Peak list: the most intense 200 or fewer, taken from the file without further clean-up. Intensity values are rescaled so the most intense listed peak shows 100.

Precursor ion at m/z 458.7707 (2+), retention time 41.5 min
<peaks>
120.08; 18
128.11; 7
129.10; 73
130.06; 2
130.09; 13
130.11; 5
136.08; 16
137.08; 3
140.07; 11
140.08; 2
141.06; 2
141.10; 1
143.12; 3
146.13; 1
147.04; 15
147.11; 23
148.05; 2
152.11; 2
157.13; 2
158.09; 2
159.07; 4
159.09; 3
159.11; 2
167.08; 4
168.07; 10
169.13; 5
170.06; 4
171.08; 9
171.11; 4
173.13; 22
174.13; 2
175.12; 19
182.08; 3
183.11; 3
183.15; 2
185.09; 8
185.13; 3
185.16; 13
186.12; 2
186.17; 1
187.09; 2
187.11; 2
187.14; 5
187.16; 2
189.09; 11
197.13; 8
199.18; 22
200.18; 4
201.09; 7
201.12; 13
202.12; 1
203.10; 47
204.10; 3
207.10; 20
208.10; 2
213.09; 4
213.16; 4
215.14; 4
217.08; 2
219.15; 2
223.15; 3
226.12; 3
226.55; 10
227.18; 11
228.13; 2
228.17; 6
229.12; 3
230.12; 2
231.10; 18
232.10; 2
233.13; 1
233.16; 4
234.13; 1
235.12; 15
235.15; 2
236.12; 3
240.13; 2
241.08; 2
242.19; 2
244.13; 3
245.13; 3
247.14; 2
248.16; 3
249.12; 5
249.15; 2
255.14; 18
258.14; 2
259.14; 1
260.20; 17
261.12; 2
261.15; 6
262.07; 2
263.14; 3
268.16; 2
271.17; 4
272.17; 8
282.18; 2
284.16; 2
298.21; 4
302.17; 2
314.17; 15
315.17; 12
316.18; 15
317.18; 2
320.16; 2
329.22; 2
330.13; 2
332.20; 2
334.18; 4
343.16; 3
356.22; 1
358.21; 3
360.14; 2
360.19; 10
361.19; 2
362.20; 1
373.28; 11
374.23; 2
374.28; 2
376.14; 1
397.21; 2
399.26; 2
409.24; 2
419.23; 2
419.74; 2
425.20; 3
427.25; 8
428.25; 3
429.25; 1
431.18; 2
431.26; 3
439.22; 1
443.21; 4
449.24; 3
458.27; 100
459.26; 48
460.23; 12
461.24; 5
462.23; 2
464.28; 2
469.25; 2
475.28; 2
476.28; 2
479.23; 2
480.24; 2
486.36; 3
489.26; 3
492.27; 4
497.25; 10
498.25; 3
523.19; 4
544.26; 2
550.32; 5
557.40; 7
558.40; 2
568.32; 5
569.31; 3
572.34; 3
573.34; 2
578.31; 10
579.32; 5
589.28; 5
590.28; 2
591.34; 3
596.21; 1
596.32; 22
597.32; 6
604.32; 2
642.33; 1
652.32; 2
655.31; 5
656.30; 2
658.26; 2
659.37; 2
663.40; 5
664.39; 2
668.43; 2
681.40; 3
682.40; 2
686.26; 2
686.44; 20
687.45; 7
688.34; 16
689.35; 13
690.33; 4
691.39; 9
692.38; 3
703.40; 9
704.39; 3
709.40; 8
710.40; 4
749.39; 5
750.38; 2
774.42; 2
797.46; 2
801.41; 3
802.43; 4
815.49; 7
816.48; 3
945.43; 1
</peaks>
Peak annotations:
y1+: 147.11
y2+: 260.20
y3+: 373.28
y4+: 486.36
y5+: 557.40
y6+: 686.44
y7+: 815.49
b2+: 231.10
b3+: 360.14
b4+: 431.18
b5+: 544.26
y1-H2O+: 129.10
y1-NH3+: 130.09
y2-H2O+: 242.19
y6-H2O+: 668.43
b2-H2O+: 213.09
a2+: 203.10
y1-H2O+ isotope: 130.11
a2+ isotope: 204.10
b2+ isotope: 232.10
y3+ isotope: 374.28
y5+ isotope: 558.40
y6+ isotope: 687.45
Potential peptides:
#1 TEEAIILK, probability 0.99
Molecular formula: C41H73N9O14
Calculated monoisotopic mass: 915.5277 Da
Mass error: -0.9 ppm
Share of listed intensity explained: 22%
Species: Fervidobacterium pennivorans
Neutral mass: 915.527 Da

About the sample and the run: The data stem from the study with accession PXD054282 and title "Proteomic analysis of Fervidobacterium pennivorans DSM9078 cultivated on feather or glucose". Organism of origin: Fervidobacterium pennivorans DSM 9078. Sample conditions: strain: DSM 9078; genome: CP003260. Digestion of the proteins employed trypsin. Data were collected on Orbitrap Exploris 480.